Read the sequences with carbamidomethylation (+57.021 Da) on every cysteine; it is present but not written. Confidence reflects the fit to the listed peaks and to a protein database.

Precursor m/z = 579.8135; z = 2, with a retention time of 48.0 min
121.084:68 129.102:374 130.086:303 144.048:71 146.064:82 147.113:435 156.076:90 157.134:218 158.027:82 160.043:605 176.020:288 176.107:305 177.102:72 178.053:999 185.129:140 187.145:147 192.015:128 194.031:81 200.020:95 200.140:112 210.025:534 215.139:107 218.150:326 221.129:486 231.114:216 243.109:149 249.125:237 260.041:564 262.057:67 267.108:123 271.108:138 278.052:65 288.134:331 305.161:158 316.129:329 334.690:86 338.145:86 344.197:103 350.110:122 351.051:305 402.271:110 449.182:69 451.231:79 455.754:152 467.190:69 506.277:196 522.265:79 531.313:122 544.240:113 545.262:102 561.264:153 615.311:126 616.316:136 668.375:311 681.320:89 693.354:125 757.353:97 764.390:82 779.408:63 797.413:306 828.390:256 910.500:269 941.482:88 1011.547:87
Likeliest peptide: FTLEHEAIAK (confidence 99%)
Molecular formula: C53H83N13O16; Mass error: +3.8 ppm; Bonds covered: 9 of 9; Stretches of unproven order: none
Peak assignments:
221.129,a2
147.113,y1
129.102,y1-H2O
218.150,y2
668.375,y6
797.413,y7
130.086,y1-NH3
910.500,y8
828.390,b7
249.125,b2
231.114,b2-H2O
506.277,y9 2+
455.754,y8 2+
531.313,y5
200.140,y2-H2O
402.271,y4
344.197,b3-H2O
757.353,b6
941.482,b8
1011.547,y9
338.145,internal HEA
334.690,y6 2+
451.231,internal HEAI
467.190,internal EHEA
779.408,y7-H2O

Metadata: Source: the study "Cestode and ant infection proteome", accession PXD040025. The analysed material came from Temnothorax nylanderi. Peptides were generated by digestion with trypsin. Run on Q Exactive HF, fragmented with HCD.